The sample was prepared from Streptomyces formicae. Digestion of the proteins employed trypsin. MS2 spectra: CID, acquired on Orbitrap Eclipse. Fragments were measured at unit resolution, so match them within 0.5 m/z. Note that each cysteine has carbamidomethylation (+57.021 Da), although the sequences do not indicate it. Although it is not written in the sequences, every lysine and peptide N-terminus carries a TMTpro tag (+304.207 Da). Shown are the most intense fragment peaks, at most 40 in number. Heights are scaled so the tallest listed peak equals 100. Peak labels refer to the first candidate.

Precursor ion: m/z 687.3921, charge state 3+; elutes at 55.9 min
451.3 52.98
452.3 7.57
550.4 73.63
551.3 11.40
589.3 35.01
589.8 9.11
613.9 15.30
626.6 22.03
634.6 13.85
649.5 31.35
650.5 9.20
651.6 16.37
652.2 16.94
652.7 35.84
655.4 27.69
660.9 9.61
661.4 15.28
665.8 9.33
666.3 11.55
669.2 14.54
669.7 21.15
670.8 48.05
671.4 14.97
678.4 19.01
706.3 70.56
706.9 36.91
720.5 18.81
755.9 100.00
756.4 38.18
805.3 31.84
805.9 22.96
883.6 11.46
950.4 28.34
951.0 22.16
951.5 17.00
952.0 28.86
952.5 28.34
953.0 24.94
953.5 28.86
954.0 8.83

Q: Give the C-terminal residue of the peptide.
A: Lysine [K].

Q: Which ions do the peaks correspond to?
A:
451.3,y1 +K
550.4,y2 +V
649.5,y3 +V
720.5,y4 +A
883.6,y5 +Y
661.4,b3 +RSL
589.3,b8^2
670.8,b9^2 +Y
706.3,b10^2 +A
755.9,b11^2 +V
805.3,b12^2 +V
452.3,y1+i
551.3,y2+i
650.5,y3+i

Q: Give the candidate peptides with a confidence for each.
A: RSLGENSEYAVVK (confident)

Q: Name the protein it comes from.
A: Large ribosomal subunit protein uL10 (rplJ, A0A291QDV6), residues 41 to 53.

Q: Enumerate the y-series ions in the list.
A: y1, y2, y3, y4 and y5.

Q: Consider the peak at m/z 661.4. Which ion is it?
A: Ion b3 is the peak at m/z 661.4: the first 3 residues (RSL), charge 1+.

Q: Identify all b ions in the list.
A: b3, b8, b9, b10, b11 and b12.